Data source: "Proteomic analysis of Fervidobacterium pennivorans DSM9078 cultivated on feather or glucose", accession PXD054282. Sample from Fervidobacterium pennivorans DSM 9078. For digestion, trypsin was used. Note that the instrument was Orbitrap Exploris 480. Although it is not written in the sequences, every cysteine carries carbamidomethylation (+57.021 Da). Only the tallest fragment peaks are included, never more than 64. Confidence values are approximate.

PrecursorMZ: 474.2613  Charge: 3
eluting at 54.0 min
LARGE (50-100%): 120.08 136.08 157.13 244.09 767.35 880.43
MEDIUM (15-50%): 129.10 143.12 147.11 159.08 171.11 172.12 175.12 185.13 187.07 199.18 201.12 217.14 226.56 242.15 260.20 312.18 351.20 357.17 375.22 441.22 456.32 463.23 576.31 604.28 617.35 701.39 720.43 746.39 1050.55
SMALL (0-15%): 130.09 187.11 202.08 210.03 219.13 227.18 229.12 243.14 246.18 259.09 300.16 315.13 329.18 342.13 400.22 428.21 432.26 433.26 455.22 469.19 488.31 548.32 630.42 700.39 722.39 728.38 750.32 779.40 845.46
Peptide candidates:
* NKGYIVEEIDLK | 0.99
Modified residues: none
Elemental formula: C64H105N15O21
Cleavages seen: 9 of 11
Protein match: Fe2+/Zn2+ uptake regulation protein (Ferpe_0938, H9UC05)
Residues: 124-135
Protein's organism: Fervidobacterium pennivorans
Precursor neutral mass: 1419.762 Da
Explained peaks: y1-H2O 129.10, y1-NH3 130.09, imm Y 136.08, y1 147.11, b2 243.14, y2 260.20, y3 375.22, b4 463.23, y4 488.31, a5 548.32, b5 576.31, y5 617.35, y6-H2O 728.38, y6 746.39, y7 845.46
Further peaks fit a co-eluting peptide: LADAGLLYYEHR/3 at m/z 474.25, with y1 175.12, b2 185.13, y2 312.18, b5 428.21, y3 441.22, y5 767.35, y6 880.43